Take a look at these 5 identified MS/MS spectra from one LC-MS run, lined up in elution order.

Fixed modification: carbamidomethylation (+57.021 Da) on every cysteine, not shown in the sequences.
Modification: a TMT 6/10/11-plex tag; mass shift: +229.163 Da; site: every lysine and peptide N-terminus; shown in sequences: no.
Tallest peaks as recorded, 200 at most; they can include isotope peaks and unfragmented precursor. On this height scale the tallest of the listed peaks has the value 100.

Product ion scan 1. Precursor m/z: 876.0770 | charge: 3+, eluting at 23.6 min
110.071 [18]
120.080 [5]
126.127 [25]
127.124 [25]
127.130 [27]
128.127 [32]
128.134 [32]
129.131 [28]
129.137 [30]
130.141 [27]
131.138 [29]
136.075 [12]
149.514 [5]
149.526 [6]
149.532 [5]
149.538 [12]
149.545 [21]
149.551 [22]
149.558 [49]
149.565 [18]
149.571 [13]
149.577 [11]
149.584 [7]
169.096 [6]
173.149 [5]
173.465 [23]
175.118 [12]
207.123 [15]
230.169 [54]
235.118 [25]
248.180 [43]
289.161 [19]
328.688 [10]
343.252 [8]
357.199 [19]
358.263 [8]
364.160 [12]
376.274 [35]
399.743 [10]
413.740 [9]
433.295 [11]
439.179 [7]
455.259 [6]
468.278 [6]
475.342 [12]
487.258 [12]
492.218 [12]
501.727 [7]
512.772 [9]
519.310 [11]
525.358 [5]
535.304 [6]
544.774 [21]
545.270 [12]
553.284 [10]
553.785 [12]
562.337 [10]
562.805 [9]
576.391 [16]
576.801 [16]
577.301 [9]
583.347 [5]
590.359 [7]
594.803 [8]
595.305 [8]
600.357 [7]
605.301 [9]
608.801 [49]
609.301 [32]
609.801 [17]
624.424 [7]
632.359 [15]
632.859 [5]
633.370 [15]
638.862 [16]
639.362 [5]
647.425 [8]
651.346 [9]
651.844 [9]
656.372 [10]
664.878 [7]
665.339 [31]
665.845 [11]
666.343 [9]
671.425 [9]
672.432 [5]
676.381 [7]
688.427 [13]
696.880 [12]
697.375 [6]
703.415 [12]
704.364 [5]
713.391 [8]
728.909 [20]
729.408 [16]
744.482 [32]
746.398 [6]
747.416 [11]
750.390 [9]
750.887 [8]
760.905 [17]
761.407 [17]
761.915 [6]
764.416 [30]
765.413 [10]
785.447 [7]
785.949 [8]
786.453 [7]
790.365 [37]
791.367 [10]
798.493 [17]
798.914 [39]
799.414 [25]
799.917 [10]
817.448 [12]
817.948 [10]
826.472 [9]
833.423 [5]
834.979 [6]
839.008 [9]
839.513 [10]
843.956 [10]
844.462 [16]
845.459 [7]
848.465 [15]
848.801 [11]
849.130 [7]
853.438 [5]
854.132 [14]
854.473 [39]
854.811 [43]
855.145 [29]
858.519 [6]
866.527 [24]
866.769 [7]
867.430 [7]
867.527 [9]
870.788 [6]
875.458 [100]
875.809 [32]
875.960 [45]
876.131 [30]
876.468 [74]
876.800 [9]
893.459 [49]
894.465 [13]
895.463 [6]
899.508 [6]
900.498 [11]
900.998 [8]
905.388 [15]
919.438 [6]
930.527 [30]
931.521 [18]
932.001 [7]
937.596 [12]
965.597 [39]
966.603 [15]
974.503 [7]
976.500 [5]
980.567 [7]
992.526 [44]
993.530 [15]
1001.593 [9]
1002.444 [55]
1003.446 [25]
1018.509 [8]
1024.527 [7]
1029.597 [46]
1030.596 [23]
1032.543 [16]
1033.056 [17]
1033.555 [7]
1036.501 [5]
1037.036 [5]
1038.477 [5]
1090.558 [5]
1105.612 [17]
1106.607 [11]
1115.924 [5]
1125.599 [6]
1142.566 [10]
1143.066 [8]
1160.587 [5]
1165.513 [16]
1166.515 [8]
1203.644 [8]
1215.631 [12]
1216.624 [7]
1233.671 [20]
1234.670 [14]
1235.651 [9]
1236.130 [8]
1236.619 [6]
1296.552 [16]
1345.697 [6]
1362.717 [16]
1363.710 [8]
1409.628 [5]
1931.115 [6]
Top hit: AFAHGIM(ox)DQLMYPN(deam)GVTEDNR selected as M+1, good, 90%
Assigned peaks:
110.07  H immonium
120.08  F immonium
126.13  tag reporter
127.12  tag reporter
127.13  tag reporter
128.13  tag reporter
128.13  tag reporter
129.13  tag reporter
129.14  tag reporter
130.14  tag reporter
131.14  tag reporter
136.08  Y immonium
175.12  y1
230.17  cleaved tag
289.16  y2
328.69  b4^2
357.20  b5^2
413.74  b6^2
487.26  b7^2
501.73  y9^2
519.31  b3
544.77  b8^2
608.80  b9^2
609.30  b9^2 13C
609.80  b9^2 13C2
656.37  b4
665.34  b10^2
665.85  b10^2 13C
666.34  b10^2 13C2
713.39  b5
790.37  y7
791.37  y7 13C
826.47  b6
905.39  y8
1002.44  y9
1003.45  y9 13C
1165.51  y10
1166.52  y10 13C
1296.55  y11
1409.63  y12

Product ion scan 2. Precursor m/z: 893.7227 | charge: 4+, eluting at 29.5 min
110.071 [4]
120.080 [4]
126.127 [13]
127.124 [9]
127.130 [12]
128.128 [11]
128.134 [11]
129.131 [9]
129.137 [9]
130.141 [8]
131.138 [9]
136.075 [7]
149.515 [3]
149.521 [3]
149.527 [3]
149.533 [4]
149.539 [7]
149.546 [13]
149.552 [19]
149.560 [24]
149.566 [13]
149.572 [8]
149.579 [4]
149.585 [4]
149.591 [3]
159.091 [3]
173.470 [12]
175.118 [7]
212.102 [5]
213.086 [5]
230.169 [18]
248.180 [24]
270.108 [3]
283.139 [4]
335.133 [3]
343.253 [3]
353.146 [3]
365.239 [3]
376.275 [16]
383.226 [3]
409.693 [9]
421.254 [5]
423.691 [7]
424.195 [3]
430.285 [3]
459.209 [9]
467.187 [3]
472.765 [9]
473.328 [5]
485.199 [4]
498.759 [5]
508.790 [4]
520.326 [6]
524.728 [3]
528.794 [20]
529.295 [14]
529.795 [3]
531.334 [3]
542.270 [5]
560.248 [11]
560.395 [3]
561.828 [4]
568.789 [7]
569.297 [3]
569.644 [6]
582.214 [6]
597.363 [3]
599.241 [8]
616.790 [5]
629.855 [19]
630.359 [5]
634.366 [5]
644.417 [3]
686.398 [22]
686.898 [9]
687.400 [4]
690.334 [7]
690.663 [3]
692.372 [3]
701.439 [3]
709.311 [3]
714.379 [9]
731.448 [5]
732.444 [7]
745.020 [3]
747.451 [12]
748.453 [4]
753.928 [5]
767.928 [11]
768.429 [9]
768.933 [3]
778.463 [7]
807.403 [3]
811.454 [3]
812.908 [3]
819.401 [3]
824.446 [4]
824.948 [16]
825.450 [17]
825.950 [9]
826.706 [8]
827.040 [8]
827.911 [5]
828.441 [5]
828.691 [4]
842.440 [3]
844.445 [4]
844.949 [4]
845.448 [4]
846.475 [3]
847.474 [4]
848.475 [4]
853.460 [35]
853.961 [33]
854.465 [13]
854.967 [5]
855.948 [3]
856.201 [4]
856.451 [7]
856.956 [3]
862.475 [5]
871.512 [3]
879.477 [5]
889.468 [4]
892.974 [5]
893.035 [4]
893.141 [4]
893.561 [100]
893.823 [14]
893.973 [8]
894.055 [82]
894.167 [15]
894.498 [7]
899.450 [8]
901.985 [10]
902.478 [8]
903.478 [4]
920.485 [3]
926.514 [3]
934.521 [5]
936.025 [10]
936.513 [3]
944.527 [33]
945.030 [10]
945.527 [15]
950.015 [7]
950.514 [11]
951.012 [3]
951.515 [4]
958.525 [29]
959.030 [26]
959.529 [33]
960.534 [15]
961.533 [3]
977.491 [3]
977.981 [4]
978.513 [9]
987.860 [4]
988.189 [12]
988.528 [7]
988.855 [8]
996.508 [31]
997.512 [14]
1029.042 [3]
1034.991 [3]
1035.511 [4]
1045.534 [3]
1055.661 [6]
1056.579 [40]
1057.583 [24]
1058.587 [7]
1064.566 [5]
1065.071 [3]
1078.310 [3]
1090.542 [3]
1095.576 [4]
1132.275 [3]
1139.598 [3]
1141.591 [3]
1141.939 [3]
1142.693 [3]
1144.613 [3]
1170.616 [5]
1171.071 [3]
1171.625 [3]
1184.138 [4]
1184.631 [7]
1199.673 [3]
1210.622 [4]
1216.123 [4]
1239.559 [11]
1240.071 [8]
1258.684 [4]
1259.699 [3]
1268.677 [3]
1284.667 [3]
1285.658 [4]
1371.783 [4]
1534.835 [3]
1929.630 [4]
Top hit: NEKGELELYNGPLPDGTNNPPDINVFVR selected as M+2, firm, 99%
Assigned peaks:
120.08  F immonium
126.13  tag reporter
127.12  tag reporter
127.13  tag reporter
128.13  tag reporter
128.13  tag reporter
129.13  tag reporter
129.14  tag reporter
130.14  tag reporter
131.14  tag reporter
136.08  Y immonium
175.12  y1
230.17  cleaved tag
270.11  internal-PDG
335.13  internal-YNG
421.25  y3
485.20  internal-PDGTN
508.79  b5^2
520.33  y4
528.79  y9^2
529.30  y9^2 13C
529.80  y9^2 13C2
599.24  internal-PDGTNN
629.86  b7^2
630.36  b7^2 13C
634.37  y5
686.40  b8^2
686.90  b8^2 13C
687.40  b8^2 13C2
747.45  y6
748.45  y6 13C
767.93  b9^2
768.43  b9^2 13C
768.93  b9^2 13C2
819.40  y15-NH3^2
824.95  b10^2
825.45  b10^2 13C
825.95  b10^2 13C2
827.91  y15^2
853.46  b11^2
853.96  b11^2 13C
854.47  b11^2 13C2
854.97  b11^2 13C3
862.48  y7
901.99  b12^2
950.02  b13-NH3^2
950.51  b13-NH3^2 13C
951.01  b13-NH3^2 13C2
951.52  b13-NH3^2 13C3
958.53  b13^2
959.03  b13^2 13C
959.53  b13^2 13C2
1056.58  y9
1057.58  y9 13C
1058.59  y9 13C2
1064.57  b15^2
1065.07  b15^2 13C
1170.62  y10
1171.63  y10 13C
1284.67  y11
1371.78  b8
1534.84  b9

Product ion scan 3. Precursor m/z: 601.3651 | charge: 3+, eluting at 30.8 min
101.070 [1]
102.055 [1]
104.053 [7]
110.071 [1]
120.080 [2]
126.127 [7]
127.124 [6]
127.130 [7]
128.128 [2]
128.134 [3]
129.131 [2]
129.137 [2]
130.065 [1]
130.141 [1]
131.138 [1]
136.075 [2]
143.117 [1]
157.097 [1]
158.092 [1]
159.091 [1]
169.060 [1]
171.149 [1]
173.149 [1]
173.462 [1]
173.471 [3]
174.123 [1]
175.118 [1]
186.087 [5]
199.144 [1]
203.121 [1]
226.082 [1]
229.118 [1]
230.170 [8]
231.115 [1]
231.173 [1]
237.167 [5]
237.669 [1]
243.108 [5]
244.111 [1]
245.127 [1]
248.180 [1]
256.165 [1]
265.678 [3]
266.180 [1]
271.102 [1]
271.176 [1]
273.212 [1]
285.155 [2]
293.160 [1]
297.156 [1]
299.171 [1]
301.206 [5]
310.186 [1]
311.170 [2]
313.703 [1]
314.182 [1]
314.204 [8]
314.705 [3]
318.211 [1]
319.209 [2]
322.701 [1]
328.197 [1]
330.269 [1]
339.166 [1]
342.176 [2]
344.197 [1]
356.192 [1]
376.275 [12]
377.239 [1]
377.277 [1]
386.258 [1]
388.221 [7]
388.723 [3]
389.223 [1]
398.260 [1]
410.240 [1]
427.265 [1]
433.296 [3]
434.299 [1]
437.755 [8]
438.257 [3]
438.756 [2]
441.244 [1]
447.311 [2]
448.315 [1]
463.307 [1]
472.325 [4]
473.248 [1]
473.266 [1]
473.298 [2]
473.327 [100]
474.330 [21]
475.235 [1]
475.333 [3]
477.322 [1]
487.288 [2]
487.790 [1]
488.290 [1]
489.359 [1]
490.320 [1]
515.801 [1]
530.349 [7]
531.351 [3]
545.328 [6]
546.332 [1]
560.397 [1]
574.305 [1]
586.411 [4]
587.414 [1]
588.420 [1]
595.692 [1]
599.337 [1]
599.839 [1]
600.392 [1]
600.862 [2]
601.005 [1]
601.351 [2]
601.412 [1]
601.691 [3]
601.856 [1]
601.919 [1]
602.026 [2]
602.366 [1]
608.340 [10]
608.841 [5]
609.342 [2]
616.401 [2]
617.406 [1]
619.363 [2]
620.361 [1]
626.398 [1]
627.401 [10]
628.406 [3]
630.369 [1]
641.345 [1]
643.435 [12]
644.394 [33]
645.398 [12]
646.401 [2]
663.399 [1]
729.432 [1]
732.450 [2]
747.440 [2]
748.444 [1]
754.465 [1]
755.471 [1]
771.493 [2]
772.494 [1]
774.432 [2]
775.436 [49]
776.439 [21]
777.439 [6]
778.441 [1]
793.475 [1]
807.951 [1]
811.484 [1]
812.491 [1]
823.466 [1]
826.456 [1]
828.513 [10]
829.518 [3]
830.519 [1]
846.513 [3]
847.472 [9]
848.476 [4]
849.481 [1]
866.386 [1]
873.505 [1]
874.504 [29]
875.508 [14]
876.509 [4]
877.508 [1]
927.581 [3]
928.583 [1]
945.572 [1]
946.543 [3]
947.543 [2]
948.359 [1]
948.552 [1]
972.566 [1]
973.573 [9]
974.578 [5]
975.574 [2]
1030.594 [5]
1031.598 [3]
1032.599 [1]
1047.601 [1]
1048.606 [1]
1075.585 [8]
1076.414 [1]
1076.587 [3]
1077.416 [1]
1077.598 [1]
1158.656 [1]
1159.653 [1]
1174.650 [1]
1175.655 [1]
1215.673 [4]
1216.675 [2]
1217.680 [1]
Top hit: APFVMVVGQGIPK selected as M+1, firm, 99%
Assigned peaks:
101.07  Q immonium
104.05  M immonium
120.08  F immonium
126.13  tag reporter
127.12  tag reporter
127.13  tag reporter
128.13  tag reporter
128.13  tag reporter
129.13  tag reporter
129.14  tag reporter
130.14  tag reporter
131.14  tag reporter
157.10  internal-VG
158.09  internal-GQ-CO
171.15  internal-VV-CO
186.09  internal-GQ
199.14  internal-VV
203.12  internal-VM-CO
230.17  cleaved tag
231.12  internal-VM
231.17  cleaved tag 13C
237.17  y2^2
237.67  y2^2 13C
243.11  internal-GQG
244.11  internal-GQG 13C
245.13  internal-PF
256.17  internal-VVG
273.21  a1
285.16  internal-VGQ
299.17  internal-QGI
301.21  b1
313.70  y4-NH3^2
314.20  y4-NH3^2 13C
314.71  y4-NH3^2 13C2
342.18  internal-VGQG
344.20  internal-PFV
356.19  internal-GQGI
376.28  y1
377.28  y1 13C
398.26  b2
473.33  y2
474.33  y2 13C
475.24  internal-PFVM
475.33  y2 13C2
545.33  b3
546.33  b3 13C
574.31  internal-PFVMV
586.41  y3
587.41  y3 13C
588.42  y3 13C2
616.40  a4
617.41  a4 13C
643.44  y4
644.39  b4
645.40  b4 13C
646.40  b4 13C2
747.44  a5
748.44  a5 13C
754.47  y5-NH3
755.47  y5-NH3 13C
771.49  y5
772.49  y5 13C
775.44  b5
776.44  b5 13C
777.44  b5 13C2
778.44  b5 13C3
811.48  y6-NH3
812.49  y6-NH3 13C
828.51  y6
829.52  y6 13C
830.52  y6 13C2
846.51  a6
874.50  b6
875.51  b6 13C
876.51  b6 13C2
877.51  b6 13C3
927.58  y7
928.58  y7 13C
945.57  a7
973.57  b7
974.58  b7 13C
975.57  b7 13C2
1030.59  b8
1031.60  b8 13C
1032.60  b8 13C2
1158.66  b9
1159.65  b9 13C
1215.67  b10
1216.68  b10 13C
1217.68  b10 13C2

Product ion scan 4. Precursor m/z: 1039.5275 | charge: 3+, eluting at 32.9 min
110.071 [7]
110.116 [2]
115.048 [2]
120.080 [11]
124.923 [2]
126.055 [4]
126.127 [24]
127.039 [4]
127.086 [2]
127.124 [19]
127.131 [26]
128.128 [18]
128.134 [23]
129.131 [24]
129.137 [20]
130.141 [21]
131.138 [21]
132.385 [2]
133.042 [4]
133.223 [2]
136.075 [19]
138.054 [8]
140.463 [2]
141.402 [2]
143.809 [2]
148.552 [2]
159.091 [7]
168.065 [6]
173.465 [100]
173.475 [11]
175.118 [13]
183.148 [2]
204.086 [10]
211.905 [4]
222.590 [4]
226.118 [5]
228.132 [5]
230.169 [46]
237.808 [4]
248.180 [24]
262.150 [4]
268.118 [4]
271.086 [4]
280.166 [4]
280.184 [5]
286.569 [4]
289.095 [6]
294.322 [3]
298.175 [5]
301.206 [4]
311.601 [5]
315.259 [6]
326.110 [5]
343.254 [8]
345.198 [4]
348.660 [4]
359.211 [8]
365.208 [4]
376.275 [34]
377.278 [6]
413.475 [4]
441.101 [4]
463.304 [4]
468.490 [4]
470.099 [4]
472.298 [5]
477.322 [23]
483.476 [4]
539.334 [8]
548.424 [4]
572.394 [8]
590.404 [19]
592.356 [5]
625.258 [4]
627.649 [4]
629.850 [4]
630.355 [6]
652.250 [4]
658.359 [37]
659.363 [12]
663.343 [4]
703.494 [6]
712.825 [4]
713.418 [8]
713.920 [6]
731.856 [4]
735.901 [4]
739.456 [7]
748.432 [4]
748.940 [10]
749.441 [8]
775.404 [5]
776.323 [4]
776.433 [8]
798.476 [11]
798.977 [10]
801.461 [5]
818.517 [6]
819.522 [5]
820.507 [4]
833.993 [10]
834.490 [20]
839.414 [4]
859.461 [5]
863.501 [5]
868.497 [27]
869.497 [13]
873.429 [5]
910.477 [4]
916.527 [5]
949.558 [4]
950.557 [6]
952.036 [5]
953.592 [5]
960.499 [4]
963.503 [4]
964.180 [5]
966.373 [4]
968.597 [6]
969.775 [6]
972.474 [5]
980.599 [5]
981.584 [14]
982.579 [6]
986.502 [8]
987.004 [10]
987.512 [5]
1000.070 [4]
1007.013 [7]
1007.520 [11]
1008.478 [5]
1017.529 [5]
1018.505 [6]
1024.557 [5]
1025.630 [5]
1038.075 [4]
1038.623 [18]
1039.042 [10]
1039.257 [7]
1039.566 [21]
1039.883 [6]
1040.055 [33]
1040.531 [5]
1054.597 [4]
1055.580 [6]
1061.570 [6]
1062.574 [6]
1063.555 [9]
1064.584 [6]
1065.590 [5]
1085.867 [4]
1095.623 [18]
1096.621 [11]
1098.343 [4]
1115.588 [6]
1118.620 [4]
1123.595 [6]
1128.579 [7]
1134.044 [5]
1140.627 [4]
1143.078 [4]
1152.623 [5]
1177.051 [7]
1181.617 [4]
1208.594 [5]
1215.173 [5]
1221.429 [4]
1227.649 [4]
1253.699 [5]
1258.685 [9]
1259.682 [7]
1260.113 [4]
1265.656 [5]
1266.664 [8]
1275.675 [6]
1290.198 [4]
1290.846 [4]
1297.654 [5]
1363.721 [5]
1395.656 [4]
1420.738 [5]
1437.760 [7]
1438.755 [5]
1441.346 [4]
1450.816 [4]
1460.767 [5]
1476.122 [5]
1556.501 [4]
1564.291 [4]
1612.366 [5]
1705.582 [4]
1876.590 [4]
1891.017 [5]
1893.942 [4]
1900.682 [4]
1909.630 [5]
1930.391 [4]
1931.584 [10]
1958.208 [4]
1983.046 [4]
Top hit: ELGEPLLNYCQMATNSDMDIITK selected as M+2, firm, 98%
Assigned peaks:
126.13  tag reporter
127.12  tag reporter
127.13  tag reporter
128.13  tag reporter
128.13  tag reporter
129.13  tag reporter
129.14  tag reporter
130.14  tag reporter
131.14  tag reporter
133.04  C(cam) immonium
136.08  Y immonium
230.17  cleaved tag
359.21  b1
376.28  y1
377.28  y1 13C
472.30  b2
477.32  y2
572.39  y3-H2O
590.40  y3
658.36  b4
659.36  b4 13C
703.49  y4
818.52  y5
819.52  y5 13C
868.50  b6
869.50  b6 13C
949.56  y6
950.56  y6 13C
981.58  b7
982.58  b7 13C
1064.58  y7
1065.59  y7 13C
1095.62  b8
1096.62  b8 13C
1258.69  b9
1259.68  b9 13C
1265.66  y9
1266.66  y9 13C

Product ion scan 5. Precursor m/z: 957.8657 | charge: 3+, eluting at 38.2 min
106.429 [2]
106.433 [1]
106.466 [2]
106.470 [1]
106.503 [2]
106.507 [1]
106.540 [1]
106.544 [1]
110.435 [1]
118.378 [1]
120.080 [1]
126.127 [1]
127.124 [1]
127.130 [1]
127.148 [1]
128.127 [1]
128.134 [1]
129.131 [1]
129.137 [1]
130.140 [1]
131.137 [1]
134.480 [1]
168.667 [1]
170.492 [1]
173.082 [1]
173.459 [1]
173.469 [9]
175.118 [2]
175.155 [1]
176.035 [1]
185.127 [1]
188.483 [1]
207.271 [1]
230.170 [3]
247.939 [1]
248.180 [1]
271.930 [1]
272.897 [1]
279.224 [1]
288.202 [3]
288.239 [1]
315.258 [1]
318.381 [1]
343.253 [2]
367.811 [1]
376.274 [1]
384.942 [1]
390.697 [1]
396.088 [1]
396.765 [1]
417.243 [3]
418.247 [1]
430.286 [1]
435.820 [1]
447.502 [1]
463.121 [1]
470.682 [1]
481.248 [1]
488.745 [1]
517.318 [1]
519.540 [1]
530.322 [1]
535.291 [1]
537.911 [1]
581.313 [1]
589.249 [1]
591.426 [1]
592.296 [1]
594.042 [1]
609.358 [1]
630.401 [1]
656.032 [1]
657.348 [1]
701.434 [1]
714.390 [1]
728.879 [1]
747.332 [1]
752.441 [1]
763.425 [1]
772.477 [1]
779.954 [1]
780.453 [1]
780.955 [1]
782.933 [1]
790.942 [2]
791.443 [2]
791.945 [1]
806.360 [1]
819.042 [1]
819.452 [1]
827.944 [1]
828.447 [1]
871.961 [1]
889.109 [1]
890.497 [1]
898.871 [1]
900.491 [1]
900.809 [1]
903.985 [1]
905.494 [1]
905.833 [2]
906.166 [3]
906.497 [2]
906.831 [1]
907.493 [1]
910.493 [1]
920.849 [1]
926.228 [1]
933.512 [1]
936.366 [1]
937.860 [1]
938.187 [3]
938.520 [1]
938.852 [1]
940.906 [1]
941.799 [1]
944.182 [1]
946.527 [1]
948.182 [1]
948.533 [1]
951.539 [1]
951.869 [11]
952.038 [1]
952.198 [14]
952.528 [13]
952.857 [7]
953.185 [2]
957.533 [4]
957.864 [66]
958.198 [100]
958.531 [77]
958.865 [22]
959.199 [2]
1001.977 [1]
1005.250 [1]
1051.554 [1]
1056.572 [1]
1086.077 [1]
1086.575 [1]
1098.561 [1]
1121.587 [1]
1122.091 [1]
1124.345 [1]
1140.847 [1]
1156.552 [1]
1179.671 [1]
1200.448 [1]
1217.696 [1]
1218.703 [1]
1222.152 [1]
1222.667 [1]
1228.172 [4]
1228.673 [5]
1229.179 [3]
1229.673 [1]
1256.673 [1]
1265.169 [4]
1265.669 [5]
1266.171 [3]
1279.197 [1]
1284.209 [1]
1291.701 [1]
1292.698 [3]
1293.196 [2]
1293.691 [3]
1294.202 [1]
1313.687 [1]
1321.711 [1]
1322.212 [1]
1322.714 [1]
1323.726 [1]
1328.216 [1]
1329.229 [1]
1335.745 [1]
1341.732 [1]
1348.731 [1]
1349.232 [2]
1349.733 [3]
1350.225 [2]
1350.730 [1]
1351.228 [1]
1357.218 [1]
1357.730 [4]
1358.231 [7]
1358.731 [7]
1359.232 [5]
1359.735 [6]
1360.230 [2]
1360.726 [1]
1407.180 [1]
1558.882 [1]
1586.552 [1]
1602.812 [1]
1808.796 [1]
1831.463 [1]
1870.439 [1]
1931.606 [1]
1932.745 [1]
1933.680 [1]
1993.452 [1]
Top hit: ISSLAASFIGDLVESAGLKDELR with a sodium ion in place of a proton (+21.982 Da) (unlocalised), good, 90%
Assigned peaks:
120.08  F immonium
126.13  tag reporter
127.12  tag reporter
127.13  tag reporter
128.13  tag reporter
128.13  tag reporter
129.13  tag reporter
129.14  tag reporter
130.14  tag reporter
131.14  tag reporter
175.12  y1
230.17  cleaved tag
288.20  y2
315.26  a1
343.25  b1
417.24  y3
418.25  y3 13C
430.29  b2
517.32  b3
530.32  y7^2
609.36  y9^2
630.40  b4
701.43  b5
772.48  b6
779.95  y12^2
780.45  y12^2 13C
780.96  y12^2 13C2
933.51  y15^2
951.87  prec-H2O^3
952.20  prec-H2O^3 13C
952.53  prec-H2O^3 13C2
952.86  prec-H2O^3 13C3
957.86  prec^3
958.20  prec^3 13C
958.53  prec^3 13C2
958.87  prec^3 13C3
1086.08  y18^2
1086.58  y18^2 13C
1121.59  y19^2
1122.09  y19^2 13C
1217.70  y9
1218.70  y9 13C
1228.17  b20^2
1228.67  b20^2 13C
1229.18  b20^2 13C2
1229.67  b20^2 13C3
1265.17  y22^2
1265.67  y22^2 13C
1266.17  y22^2 13C2
1292.70  b21^2
1293.20  b21^2 13C
1293.69  b21^2 13C2
1294.20  b21^2 13C3
1313.69  b11
1558.88  y12

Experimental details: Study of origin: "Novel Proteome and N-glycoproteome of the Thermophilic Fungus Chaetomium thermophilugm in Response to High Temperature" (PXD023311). The sample originates from Thermochaetoides thermophila. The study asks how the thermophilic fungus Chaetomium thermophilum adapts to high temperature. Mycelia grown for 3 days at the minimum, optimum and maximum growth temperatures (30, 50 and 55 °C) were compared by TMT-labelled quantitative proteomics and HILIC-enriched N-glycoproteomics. Recorded for this sample: strain: CGMCC 3.17990; material: mycelium; medium: CCM medium; time: 3 days growth; temperature: 30, 50 and 55 °C mixed in one TMT set; fraction: 17. The protein sample was treated with trypsin for digestion. Fragmentation: HCD; instrument: Q Exactive Plus.